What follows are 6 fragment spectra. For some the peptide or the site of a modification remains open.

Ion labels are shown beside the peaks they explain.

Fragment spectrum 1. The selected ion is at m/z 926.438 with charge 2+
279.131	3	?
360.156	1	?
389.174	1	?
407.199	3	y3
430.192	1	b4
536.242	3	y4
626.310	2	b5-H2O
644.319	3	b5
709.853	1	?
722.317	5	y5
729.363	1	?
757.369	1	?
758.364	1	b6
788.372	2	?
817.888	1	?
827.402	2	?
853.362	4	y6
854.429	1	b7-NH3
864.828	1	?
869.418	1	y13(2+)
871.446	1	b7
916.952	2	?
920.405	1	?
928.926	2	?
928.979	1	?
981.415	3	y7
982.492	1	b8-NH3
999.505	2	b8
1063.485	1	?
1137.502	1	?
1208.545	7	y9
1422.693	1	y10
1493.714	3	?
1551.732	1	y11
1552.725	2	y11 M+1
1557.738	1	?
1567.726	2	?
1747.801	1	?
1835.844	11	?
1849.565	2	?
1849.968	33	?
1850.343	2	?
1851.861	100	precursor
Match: NSVEK[hydroxyisobutyryl]NLQMWEEMK
Confidence in the match: probable, 90%
Could also be: none
Mods: hydroxyisobutyrylation on K5

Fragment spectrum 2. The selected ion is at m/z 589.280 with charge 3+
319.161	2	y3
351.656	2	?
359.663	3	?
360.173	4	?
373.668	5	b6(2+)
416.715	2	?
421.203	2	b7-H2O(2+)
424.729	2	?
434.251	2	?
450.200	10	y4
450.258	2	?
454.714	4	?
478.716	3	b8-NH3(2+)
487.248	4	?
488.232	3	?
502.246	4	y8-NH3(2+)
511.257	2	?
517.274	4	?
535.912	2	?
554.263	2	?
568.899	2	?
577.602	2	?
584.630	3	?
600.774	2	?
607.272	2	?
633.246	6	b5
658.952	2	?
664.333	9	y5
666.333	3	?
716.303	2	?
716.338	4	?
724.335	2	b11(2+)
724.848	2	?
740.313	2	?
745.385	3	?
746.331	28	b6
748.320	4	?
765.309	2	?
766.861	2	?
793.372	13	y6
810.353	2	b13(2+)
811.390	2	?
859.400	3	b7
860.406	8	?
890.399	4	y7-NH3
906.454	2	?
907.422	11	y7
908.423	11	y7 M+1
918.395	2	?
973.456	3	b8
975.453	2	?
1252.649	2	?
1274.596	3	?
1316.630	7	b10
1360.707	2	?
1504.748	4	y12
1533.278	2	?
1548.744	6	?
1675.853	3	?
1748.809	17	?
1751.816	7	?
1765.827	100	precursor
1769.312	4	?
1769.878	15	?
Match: TC[Carbamidomethyl]HSFIINEK[hydroxyisobutyryl]MN[Deamidated]GK
Confidence in the match: unlikely, 30%
Could also be: none

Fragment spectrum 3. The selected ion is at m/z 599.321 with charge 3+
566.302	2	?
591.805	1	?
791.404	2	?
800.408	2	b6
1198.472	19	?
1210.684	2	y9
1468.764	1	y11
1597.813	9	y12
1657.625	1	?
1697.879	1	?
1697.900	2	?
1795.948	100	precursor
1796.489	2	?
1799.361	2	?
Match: VVEEEK[hydroxyisobutyryl]QEHVEKVK
Confidence in the match: unlikely, 30%
Could also be: VVEEEKQEHVEK[hydroxyisobutyryl]VK - unlikely, 5%
The site of the modification is ambiguous.

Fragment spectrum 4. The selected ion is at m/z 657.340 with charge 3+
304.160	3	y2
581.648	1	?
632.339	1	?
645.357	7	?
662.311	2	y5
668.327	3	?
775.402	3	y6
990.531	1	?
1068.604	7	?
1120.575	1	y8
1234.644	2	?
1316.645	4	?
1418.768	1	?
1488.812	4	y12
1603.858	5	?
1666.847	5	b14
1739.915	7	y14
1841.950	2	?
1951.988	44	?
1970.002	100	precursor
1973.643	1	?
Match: ETHNAAIIMK[hydroxyisobutyryl]IDKDER
Confidence in the match: unlikely, 35%
Could also be: none

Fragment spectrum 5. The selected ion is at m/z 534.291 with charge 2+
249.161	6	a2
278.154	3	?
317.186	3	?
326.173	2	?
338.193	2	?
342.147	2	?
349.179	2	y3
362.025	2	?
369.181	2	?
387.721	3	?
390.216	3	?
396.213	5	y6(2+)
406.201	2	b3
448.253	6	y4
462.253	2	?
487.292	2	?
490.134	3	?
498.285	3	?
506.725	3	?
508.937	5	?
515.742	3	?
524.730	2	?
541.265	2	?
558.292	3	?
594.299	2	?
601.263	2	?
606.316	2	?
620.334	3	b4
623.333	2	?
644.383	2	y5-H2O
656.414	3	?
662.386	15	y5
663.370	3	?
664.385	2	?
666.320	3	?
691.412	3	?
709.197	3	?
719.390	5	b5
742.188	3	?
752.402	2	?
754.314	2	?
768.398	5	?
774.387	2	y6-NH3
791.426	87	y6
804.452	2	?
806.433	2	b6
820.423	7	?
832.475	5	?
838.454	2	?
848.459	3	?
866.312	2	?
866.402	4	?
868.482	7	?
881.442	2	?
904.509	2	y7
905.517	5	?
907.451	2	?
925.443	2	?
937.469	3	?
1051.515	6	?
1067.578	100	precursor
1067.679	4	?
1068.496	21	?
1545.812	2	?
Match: YIEK[hydroxyisobutyryl]VSSR
Confidence in the match: probable, 90%
Could also be: none
Mods: hydroxyisobutyrylation on K4

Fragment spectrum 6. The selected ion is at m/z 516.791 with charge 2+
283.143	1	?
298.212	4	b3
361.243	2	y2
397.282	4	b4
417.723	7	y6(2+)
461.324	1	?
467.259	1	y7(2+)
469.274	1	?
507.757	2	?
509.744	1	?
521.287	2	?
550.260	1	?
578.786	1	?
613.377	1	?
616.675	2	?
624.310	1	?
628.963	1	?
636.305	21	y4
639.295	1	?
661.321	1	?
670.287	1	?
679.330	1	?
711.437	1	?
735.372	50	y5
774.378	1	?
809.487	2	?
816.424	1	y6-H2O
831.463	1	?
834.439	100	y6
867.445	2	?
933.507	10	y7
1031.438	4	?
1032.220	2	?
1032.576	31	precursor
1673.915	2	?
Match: VVVVDC[Carbamidomethyl]K[hydroxyisobutyryl]K
Confidence in the match: likely, 80%
Could also be: VVVVDC[Carbamidomethyl]KK[hydroxyisobutyryl] - unlikely, 10%
The site of the modification is ambiguous.

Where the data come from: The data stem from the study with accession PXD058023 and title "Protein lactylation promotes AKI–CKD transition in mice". The sample analysed here came from Mus musculus. Digested with trypsin. Recorded on timsTOF Pro. Charge deconvolution was applied to those fragments whose charge was readable.